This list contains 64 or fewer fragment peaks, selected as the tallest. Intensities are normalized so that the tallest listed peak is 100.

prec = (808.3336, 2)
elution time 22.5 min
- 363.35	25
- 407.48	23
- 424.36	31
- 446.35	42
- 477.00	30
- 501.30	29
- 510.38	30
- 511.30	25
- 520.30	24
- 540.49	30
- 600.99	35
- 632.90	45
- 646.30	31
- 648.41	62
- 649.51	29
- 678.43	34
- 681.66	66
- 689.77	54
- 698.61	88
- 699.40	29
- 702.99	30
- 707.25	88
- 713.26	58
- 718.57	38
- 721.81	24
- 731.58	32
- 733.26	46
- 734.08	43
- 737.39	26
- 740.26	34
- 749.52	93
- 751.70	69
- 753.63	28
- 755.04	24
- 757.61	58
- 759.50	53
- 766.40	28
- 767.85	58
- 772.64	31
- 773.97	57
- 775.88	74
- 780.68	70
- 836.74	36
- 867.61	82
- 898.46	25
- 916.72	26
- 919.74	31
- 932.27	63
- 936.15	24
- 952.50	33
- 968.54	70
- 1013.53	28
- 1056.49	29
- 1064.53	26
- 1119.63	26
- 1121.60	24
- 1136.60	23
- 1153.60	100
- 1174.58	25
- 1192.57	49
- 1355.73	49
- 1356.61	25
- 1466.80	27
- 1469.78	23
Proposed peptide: SDPYGQTGGSGNAYQN, 99%
Monoisotopic mass: 1614.6546 Da
Explained intensity: 28%
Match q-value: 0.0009
Taxon: Drosophila melanogaster
Termini: one end was not made by the enzyme
Peak labels: 424.36 y3 | 520.30 b5 | 648.41 b6 | 649.51 b6 isotope | 749.52 b7 | 753.63 y7 | 867.61 y9 | 968.54 y10 | 1121.60 b12 | 1136.60 y12-NH3 | 1153.60 y12 | 1174.58 b13-H2O | 1192.57 b13 | 1355.73 b14 | 1356.61 b14 isotope | 1466.80 b15-NH3

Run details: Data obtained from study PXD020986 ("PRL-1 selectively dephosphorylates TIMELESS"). The biological material was derived from Drosophila melanogaster. Recorded for this sample: strain: S2; material: cells, immunoprecipitated gel band. Digestion enzyme: trypsin. Peptides were fragmented with CID and the spectra were recorded on LTQ Orbitrap Elite. The fragment scans are low resolution (about ±0.5 m/z).